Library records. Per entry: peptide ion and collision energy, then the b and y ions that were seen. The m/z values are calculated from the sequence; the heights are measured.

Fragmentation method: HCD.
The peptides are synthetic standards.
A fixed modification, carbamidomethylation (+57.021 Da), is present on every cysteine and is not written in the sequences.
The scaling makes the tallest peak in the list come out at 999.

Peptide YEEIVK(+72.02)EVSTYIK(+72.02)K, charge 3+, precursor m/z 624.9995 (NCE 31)
147.113	386	y1
293.113	544	b2
347.229	644	y2
362.716	88	y5++
417.716	228	b6++
422.156	571	b3
460.313	99	y3
520.287	17	y8++
535.240	416	b4
623.376	312	y4
634.308	82	b5
724.424	191	y5
811.456	999	y6
834.424	21	b6
855.464	24	y13++
910.524	109	y7
963.467	80	b7
1039.567	219	y8

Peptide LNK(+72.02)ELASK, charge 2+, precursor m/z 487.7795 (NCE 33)
147.113	405	y1
228.134	229	b2
234.145	549	y2
305.182	531	y3
374.216	96	y6++
418.266	533	y4
428.250	208	b3
431.237	113	y7++
547.309	522	y5
557.293	239	b4
747.425	862	y6
861.468	999	y7

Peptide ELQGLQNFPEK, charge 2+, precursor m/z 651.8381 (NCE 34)
147.113	450	y1
243.134	171	b2
373.208	999	y3
520.277	314	y4
541.298	119	b5
634.320	412	y5
762.378	124	y6
875.462	147	y7
932.484	576	y8
1060.542	143	y9

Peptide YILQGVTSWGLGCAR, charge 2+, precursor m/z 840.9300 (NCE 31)
175.119	156	y1
246.156	41	y2
277.155	999	b2
390.239	135	b3
406.187	79	y3
463.208	249	y4
518.297	36	b4
575.319	66	b5
576.292	105	y5
582.285	22	y11++
633.314	456	y6
646.314	5	y12++
674.387	27	b6
819.393	315	y7
862.467	15	b8
906.425	407	y8
1007.473	858	y9
1105.568	21	b10
1106.541	114	y10
1163.563	879	y11
1275.673	6	b12
1291.621	348	y12
1404.705	217	y13
1517.789	5	y14

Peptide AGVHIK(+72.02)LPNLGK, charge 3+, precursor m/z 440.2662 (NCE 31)
129.066	66	b2
147.113	400	y1
204.134	206	y2
228.134	46	b3
239.642	5	b5++
264.661	291	y5++
317.218	208	y3
321.203	27	y6++
339.700	337	b6++
365.193	144	b4
431.261	198	y4
444.769	31	b8++
477.803	17	y8++
478.277	250	b5
528.314	999	y5
546.332	316	y9++
595.866	75	y10++
624.377	249	y11++
641.398	117	y6
678.393	542	b6
791.477	73	b7
841.514	108	y7
954.598	61	y8
1002.573	5	b9

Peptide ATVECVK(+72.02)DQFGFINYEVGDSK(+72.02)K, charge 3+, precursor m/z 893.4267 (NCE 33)
147.113	481	y1
173.092	106	b2
347.229	272	y2
401.203	152	b4
434.261	523	y3
549.288	97	y4
606.309	999	y5
705.378	743	y6
834.420	616	y7
997.484	535	y8
1111.527	787	y9
1224.611	401	y10
1428.701	223	y12

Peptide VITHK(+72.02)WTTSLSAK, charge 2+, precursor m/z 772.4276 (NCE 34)
147.113	999	y1
213.160	286	b2
218.150	248	y2
305.182	373	y3
451.266	107	b4
606.346	109	y6
615.828	397	y10++
651.382	317	b5
666.351	443	y11++
707.393	203	y7
837.462	150	b6
893.473	577	y8
1093.589	535	y9
1230.648	138	y10
1331.695	235	y11

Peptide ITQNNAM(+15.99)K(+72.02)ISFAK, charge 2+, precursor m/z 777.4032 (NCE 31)
147.113	621	y1
215.139	323	b2
218.150	388	y2
343.198	126	b3
365.218	275	y3
383.229	5	y6++
452.250	999	y4
457.241	121	b4
492.265	10	y8++
549.287	22	y9++
565.334	295	y5
571.283	31	b5
642.321	41	b6
704.350	54	b12++
765.451	125	y6
789.356	56	b7
912.486	153	y7
989.472	4	b8
1097.566	188	y9
1102.556	6	b9
1211.609	163	y10
1339.667	74	y11